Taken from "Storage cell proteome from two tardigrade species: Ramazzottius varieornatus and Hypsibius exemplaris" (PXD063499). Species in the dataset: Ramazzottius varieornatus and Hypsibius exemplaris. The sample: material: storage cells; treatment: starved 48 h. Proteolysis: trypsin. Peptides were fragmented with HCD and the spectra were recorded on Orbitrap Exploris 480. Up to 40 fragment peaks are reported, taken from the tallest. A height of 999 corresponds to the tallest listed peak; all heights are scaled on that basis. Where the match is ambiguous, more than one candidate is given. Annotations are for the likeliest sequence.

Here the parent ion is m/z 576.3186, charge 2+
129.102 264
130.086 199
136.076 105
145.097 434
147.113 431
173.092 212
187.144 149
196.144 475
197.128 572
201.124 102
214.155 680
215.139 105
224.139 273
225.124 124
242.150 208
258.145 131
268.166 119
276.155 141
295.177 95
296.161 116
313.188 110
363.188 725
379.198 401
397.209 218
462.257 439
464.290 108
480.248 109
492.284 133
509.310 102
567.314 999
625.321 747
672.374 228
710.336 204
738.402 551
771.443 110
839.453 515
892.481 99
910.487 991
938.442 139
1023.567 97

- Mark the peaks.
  {"147.11": "y1", "276.16": "y2", "363.19": "y3", "462.26": "y4", "625.32": "y5", "738.40": "y6", "839.45": "y7", "910.49": "y8", "1023.57": "y9", "242.15": "b2", "313.19": "b3", "129.10": "y1-H2O", "130.09": "y1-NH3", "258.15": "y2-H2O", "892.48": "y8-H2O", "224.14": "b2-H2O", "225.12": "b2-NH3", "295.18": "b3-H2O", "296.16": "b3-NH3", "397.21": "b4-NH3", "509.31": "b5-H2O", "672.37": "b6-H2O", "771.44": "b7-H2O", "214.16": "a2", "567.31": "prec-H2O^2+", "145.10": "int(AT-CO)", "173.09": "int(AT)", "187.14": "int(TL-CO)", "197.13": "int(TL-H2O)", "215.14": "int(TL)", "136.08": "Y immonium"}

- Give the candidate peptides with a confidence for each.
  QLATLYVSEK, confident

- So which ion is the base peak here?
  For m/z 567.314, the assignment is prec-H2O^2+: the whole peptide after loss of water.

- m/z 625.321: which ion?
  The peak at m/z 625.321 comes from y5, that is, the last 5 residues (YVSEK), charge 1+.